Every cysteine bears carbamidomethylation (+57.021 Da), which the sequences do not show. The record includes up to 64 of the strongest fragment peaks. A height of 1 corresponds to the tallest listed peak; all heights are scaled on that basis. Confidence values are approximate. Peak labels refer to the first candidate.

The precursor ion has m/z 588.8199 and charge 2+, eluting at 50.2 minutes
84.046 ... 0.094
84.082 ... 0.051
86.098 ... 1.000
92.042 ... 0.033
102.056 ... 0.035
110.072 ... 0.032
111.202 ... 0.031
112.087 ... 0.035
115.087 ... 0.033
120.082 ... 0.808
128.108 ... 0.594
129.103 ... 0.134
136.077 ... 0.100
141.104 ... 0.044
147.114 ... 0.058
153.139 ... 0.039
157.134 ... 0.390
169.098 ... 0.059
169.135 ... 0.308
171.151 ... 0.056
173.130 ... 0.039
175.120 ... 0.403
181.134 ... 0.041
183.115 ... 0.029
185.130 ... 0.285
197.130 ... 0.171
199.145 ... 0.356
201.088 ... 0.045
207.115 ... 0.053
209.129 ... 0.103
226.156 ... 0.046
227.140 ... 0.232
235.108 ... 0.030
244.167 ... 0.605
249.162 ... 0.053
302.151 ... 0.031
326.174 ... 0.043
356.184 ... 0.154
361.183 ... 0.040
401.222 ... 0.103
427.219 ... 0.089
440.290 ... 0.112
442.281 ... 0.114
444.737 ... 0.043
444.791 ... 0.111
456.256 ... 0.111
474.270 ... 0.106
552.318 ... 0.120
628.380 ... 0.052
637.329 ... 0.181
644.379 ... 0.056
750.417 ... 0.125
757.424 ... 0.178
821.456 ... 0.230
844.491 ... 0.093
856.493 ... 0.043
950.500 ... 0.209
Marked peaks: 175.120 [y1] | 361.183 [y3] | 474.270 [y4] | 637.329 [y5] | 750.417 [y6] | 821.456 [y7] | 950.500 [y8] | 227.140 [b2] | 356.184 [b3] | 427.219 [b4] | 456.256 [y4-H2O] | 209.129 [b2-H2O] | 128.108 [a1] | 199.145 [a2] | 157.134 [int AL-CO] | 185.130 [int AL] | 201.088 [int AE] | 84.046 [imm(E-H2O)] | 86.098 [imm(L/I)] | 102.056 [imm(E)] | 112.087 [imm(R-NH3)] | 136.077 [imm(Y)]
Leading candidate: [Acetyl]-LAEALYIADR [high]
Modifications: acetylation on the N-terminus
Elemental formula: C53H85N13O17
Calculated monoisotopic mass: 1175.6186 Da
Precursor error: +5.6 ppm
Share of listed intensity explained: 56%
Bond coverage: 7 of 9
Species: Homo sapiens
Measured neutral mass: 1175.625 Da
Residues the ladder does not order: L1-A2, A8-D9

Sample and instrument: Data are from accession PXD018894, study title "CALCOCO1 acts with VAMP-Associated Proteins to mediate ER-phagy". Biological source: Homo sapiens. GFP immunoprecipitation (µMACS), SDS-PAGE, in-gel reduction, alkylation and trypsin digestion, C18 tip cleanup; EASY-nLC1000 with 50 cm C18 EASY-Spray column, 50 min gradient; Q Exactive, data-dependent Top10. Sample details: strain: Flp-In T-REx HEK293; material: cell lysate; genotype: stable expression of EGFP-CALCOCO1; treatment: bait: EGFP-CALCOCO1; extract: GFP immunoprecipitate. Proteins were proteolysed with trypsin. Instrument: Q Exactive; fragmentation: HCD.